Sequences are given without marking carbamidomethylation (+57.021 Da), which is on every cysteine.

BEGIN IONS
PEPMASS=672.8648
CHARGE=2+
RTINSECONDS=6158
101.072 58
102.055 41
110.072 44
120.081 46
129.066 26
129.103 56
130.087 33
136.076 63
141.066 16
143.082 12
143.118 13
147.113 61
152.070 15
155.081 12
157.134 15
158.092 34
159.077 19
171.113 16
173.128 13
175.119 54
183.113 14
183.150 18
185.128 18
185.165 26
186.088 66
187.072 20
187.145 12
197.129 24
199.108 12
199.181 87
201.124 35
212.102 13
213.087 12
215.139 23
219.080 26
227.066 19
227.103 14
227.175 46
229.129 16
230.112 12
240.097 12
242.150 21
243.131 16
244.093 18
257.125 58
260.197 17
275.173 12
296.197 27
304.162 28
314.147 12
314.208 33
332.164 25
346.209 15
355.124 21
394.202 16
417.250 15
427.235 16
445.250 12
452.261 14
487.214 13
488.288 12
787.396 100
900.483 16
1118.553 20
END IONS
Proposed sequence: LLSMLPSDAAAGAK
Probability correct: 99%
Elemental formula: C58H101N15O19S
Theoretical neutral mass: 1343.7119 Da
Mass error: +2.3 ppm
Share of listed intensity explained: 37%
Bonds covered: 9 of 13
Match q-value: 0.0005
Taxon: Caenorhabditis elegans
Precursor neutral mass: 1343.715 Da
Residues the ladder does not order: P6-D8, G12-A13
Labelled peaks:
129.103 y1-H2O
130.087 y1-NH3
147.113 y1
199.181 a2
201.124 y2-NH3
227.175 b2
275.173 y3
296.197 b3-H2O
314.208 b3
332.164 int(LSM)
346.209 y4
394.202 y9++
417.250 y5
427.235 b4-H2O
445.250 b4
488.288 y6
787.396 y9
900.483 y10
1118.553 y12

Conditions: Organisms in this study: Caenorhabditis elegans and Homo sapiens. Proteins were digested with trypsin. Instrument: Q Exactive HF, HCD.